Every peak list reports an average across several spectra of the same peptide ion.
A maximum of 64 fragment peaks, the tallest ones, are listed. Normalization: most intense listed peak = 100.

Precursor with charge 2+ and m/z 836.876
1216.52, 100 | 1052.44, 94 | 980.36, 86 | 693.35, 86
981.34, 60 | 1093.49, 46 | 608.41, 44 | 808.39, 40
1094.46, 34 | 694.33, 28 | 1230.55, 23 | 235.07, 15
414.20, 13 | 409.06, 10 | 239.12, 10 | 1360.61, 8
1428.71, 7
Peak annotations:
  414.20 y3-NH3
  608.41 y9 2+
  693.35 y5
  694.33 y5 iso1
  808.39 y6
  980.36 b9
  981.34 b9 iso1
  1052.44 y8
  1428.71 y12
Top candidate: EDGGVYDEDYVQKR
Probability correct: 90%
Next best: -
Modified residues: none | Elemental formula: C71H105N19O28 | Explained intensity: 65%

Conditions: This sample is of Zea mays origin. The peptide ions were fragmented by HCD. MS2 resolution: low (0.5 m/z tolerance).